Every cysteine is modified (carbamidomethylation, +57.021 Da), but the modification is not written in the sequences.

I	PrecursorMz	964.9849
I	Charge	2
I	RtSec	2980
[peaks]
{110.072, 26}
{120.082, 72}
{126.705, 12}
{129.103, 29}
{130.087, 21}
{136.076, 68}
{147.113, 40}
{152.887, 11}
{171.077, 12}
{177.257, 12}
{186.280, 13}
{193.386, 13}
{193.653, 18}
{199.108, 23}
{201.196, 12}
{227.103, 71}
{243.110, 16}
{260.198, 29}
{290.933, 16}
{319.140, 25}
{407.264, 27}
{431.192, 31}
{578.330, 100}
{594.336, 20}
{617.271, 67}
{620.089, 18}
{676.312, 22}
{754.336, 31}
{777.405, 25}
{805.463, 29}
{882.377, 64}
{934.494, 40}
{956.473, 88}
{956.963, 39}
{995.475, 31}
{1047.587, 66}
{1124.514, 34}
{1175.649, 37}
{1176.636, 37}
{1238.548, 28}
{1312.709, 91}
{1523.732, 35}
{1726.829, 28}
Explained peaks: [(110.072, "immonium H"), (120.082, "immonium F"), (129.103, "y(1)-H2O"), (130.087, "y(1)-NH3"), (147.113, "y(1)"), (171.077, "b(2)-H2O"), (243.110, "int. QN"), (260.198, "y(2)"), (319.140, "int. GNF"), (407.264, "y(3)"), (431.192, "b(4)"), (578.330, "y(5)"), (617.271, "b(5)"), (676.312, "b(11)++"), (754.336, "b(6)"), (805.463, "y(7)"), (882.377, "b(7)"), (934.494, "y(8)"), (956.473, "parent-NH3++"), (995.475, "b(8)"), (1047.587, "y(9)"), (1124.514, "b(9)"), (1175.649, "y(10)"), (1238.548, "b(10)"), (1312.709, "y(11)")]
Match: STQNWHQLENIGNFIK - near certain
PTMs: none
Molecular formula: C86H129N25O26
Monoisotopic mass: 1927.9541 Da
Precursor error: +0.6 ppm
Share of listed intensity explained: 69%
Source protein: Calponin-1 (CNN1, P51911)
Taxon: Homo sapiens
Order taken from the database: S1-N4, G12-N13

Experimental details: Origin (species): Homo sapiens. The method of fragmentation was HCD.